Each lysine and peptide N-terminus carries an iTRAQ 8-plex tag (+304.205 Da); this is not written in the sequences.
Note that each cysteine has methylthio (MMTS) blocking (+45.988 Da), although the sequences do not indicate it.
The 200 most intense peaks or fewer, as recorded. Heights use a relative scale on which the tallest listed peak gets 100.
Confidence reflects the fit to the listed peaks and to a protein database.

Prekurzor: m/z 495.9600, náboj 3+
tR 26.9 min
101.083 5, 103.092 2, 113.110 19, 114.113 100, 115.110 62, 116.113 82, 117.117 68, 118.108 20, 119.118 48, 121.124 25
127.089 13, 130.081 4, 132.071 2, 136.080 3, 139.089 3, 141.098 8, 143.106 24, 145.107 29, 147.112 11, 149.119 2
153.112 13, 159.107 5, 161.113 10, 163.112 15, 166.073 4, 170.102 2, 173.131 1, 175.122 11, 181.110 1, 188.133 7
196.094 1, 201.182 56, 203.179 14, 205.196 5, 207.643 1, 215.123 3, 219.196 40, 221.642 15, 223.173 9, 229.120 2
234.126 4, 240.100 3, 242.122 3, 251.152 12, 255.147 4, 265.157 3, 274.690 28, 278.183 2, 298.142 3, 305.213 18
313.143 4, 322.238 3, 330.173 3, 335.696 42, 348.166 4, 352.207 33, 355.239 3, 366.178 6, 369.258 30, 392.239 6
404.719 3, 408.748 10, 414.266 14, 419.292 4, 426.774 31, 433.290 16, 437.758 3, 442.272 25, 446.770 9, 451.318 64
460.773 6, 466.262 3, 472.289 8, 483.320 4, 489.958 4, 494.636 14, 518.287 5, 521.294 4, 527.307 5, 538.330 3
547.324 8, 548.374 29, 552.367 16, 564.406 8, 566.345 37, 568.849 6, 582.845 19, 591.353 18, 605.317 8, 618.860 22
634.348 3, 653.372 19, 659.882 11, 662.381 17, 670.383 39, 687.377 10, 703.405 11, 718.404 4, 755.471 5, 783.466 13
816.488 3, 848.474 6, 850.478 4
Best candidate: HLDLHDK (secure, 99%)
Molecular formula: C52[13C]14H108N18[15N]2O18
Backbone bonds with an ion: 6 of 6
Order taken from the database: none
Peak labels:
113.11  reporter
114.11  reporter
115.11  reporter
116.11  reporter
117.12  reporter
118.11  reporter
119.12  reporter
221.64  b1 2+
278.18  b2 2+
305.21  cleaved tag
335.70  b3 2+
352.21  y3 2+
366.18  int(DLH)
392.24  b4 2+
408.75  y4 2+
442.27  b1
451.32  y1
460.77  b5 2+
466.26  y5 2+
489.96  precursor-H2O 3+
518.29  b6 2+
566.35  y2
670.38  b3
703.41  y3
755.47  a4
783.47  b4
816.49  y4

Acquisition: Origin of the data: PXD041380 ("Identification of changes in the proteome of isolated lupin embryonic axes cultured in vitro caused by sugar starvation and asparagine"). Species in the dataset: Lupinus albus and Lupinus mutabilis. The study asks how sugar starvation and asparagine feeding change the proteome of lupin embryonic axes, with a focus on lipid breakdown, peroxisomes and autophagy. Embryonic axes of white lupin and Andean lupin were isolated from imbibed seeds and cultured for 96 h in the dark on Heller medium with or without 60 mM sucrose, each with or without 35 mM asparagine. Proteins were compared by multiplexed iTRAQ labelling in three independent experiments. Experimental condition: material: embryonic axes; time: 96 h in vitro culture; medium: Heller medium. The protein sample was treated with trypsin for digestion. Mass spectrometer used: Q Exactive.